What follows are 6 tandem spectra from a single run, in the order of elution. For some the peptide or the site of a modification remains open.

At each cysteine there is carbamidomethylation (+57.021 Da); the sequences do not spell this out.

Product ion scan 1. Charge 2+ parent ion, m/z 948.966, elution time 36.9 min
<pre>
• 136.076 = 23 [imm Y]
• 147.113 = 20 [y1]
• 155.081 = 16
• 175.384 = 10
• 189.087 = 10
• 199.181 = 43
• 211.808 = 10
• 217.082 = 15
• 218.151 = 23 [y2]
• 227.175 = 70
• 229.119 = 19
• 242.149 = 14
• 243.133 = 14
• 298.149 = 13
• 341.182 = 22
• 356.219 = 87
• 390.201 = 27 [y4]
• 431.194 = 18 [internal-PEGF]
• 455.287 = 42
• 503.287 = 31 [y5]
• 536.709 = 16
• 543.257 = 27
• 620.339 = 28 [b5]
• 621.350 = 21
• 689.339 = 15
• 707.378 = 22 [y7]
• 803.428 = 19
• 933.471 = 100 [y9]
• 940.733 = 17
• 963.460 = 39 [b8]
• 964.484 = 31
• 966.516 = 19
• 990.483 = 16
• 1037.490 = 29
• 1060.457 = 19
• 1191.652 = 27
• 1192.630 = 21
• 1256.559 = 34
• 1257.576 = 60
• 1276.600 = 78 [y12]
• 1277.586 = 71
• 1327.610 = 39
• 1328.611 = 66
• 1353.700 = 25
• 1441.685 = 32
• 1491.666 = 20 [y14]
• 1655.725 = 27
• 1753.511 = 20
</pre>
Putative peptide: KLYSQPMDPEGFIGDAK selected as M+1 (prob. 0.99)
PTMs: none; Elemental formula: C85H130N20O27S; Source protein: Flavin reductase like domain-containing protein (ANACAC_01354, B0MCR2)

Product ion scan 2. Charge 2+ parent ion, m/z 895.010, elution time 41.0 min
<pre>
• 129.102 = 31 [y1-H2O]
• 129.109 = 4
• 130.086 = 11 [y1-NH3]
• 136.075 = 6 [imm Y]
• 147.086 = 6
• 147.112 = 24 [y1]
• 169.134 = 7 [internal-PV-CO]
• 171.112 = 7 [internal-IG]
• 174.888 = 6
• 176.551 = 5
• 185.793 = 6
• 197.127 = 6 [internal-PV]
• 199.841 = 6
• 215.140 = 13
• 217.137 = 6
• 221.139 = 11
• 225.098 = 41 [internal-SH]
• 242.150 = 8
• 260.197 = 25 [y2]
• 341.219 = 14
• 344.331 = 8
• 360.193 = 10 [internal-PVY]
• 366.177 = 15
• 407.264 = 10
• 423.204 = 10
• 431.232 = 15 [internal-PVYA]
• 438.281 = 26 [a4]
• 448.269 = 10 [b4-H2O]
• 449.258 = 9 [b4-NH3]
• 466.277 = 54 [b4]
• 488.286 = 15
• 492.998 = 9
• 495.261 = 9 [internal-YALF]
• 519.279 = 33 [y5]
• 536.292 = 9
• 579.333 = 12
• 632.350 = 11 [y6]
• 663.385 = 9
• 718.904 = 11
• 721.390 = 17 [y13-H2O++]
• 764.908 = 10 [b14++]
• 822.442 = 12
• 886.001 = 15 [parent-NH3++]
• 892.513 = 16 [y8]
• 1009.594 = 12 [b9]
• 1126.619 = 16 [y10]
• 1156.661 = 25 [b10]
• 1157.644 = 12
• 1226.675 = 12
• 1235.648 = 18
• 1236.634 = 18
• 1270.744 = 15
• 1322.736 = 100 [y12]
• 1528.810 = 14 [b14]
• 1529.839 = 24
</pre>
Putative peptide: KISHPVYALFIGSDIK selected as M+1 (prob. 0.99)
PTMs: none; Elemental formula: C85H134N20O22; Source protein: Electron transfer flavoprotein FAD-binding domain protein (etfA, B0MCR0)

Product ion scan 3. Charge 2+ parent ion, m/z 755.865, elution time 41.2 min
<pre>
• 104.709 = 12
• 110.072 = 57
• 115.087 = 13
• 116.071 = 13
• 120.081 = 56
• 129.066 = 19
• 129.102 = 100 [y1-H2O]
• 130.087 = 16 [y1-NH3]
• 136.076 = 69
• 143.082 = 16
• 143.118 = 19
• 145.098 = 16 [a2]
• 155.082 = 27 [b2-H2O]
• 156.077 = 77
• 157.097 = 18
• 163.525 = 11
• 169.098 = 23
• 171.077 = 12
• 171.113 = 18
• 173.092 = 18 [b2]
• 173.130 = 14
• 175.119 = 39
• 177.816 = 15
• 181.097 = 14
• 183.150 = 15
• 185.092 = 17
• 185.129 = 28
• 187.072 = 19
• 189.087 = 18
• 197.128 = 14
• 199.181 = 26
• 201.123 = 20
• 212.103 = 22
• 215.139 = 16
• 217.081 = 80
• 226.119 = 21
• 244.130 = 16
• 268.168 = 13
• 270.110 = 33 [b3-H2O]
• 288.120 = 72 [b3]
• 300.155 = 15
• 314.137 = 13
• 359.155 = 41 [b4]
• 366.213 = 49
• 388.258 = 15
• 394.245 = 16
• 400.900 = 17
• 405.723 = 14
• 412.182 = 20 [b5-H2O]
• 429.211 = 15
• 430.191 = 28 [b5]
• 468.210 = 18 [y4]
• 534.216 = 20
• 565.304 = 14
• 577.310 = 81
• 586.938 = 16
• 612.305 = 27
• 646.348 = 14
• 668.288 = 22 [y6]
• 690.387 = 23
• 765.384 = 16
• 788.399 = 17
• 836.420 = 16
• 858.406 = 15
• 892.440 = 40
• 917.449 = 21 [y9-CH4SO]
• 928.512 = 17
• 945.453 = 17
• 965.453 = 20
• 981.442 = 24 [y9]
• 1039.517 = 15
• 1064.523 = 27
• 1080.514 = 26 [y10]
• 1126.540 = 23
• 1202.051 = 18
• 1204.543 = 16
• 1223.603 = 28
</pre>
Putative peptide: ATDAAVEAIAEM[+15.9949]SSK selected as M+1 (prob. 0.99)
PTMs: oxidation on M12; Elemental formula: C61H104N16O26S; Source protein: Chaperonin GroEL (groL, B0MGN8)

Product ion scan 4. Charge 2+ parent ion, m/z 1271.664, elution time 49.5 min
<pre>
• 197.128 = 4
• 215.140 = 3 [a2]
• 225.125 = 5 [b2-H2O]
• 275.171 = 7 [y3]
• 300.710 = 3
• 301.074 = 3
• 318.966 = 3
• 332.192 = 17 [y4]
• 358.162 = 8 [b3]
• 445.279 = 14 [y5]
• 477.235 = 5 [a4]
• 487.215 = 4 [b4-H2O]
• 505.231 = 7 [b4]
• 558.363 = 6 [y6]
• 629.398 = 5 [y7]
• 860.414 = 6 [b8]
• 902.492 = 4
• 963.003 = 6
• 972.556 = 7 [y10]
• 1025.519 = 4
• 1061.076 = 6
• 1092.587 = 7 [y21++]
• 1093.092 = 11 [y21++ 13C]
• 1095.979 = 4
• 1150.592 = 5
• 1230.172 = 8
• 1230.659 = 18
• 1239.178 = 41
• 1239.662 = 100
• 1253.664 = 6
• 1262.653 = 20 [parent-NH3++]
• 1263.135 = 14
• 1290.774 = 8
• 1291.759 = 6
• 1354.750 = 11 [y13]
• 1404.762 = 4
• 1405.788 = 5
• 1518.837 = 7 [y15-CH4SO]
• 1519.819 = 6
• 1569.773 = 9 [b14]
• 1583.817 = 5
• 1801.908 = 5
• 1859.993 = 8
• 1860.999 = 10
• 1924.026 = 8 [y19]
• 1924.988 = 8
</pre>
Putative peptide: EIDFLGNAVNNPERPM[+15.9949]VAILGGAK selected as M+1 (prob. 0.45); EIDFLGNAVN[+0.9840]NPERPM[+15.9949]VAILGGAK (prob. 0.35); EIDFLGNAVNN[+0.9840]PERPM[+15.9949]VAILGGAK (prob. 0.10); anything else (prob. 0.10)
Source protein: Phosphoglycerate kinase (pgk, B0MGD2)

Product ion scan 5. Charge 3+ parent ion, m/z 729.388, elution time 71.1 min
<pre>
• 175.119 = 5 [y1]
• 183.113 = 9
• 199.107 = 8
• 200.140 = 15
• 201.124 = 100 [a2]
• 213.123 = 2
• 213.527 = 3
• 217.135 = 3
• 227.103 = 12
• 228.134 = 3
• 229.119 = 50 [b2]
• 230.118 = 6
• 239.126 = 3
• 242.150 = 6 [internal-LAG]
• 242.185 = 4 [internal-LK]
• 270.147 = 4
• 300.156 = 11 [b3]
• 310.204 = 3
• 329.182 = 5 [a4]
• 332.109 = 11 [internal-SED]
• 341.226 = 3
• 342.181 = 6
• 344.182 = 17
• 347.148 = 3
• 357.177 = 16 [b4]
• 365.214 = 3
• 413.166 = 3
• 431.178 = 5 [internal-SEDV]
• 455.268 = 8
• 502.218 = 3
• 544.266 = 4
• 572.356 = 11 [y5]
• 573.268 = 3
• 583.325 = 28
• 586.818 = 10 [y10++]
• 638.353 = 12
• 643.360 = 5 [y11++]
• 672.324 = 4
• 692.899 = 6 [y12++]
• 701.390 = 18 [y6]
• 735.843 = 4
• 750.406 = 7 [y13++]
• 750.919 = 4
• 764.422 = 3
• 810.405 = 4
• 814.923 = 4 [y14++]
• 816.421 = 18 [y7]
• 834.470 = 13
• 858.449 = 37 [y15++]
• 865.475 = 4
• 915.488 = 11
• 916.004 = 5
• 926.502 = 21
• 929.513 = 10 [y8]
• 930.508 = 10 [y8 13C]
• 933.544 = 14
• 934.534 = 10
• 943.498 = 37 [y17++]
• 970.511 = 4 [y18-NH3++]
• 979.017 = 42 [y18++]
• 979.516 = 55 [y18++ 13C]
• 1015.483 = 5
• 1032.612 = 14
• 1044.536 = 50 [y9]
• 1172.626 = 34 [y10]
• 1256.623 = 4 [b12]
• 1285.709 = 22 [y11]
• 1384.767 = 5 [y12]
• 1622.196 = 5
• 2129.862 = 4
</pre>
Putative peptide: DLAGLSEDVLKDLDENGIIR selected as M+1 (prob. 0.99)
PTMs: none; Elemental formula: C93H157N25O35; Source protein: DNA-directed RNA polymerase subunit beta (rpoB, B0MHE5)

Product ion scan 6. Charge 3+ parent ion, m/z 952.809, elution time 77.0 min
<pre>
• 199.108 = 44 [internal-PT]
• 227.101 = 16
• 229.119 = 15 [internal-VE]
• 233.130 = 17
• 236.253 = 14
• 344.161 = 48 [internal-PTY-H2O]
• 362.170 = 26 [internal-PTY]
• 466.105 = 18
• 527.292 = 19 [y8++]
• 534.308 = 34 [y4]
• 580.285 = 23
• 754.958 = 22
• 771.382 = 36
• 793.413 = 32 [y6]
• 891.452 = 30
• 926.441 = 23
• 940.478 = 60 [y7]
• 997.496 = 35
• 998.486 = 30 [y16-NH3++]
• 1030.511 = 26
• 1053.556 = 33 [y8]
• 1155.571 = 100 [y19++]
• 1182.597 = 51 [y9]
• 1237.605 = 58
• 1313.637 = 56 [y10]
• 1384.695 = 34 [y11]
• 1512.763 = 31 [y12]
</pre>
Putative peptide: IAPTYPTVEELEQAMELFCVCVKK selected as M+1 (prob. 0.90)
PTMs: only the fixed ones; Elemental formula: C127H203N29O39S3; Source protein: Aminotransferase (ANACAC_01902, B0MEA7)

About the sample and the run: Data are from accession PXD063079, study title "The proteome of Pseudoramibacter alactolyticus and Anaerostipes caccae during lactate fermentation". The study covers Anaerostipes caccae and Pseudoramibacter alactolyticus. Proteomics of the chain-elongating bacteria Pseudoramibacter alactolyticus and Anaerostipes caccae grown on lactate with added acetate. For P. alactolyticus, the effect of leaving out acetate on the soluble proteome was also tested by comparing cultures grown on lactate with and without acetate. Proteins were proteolysed with trypsin. Instrument: Q Exactive (fragmentation by HCD).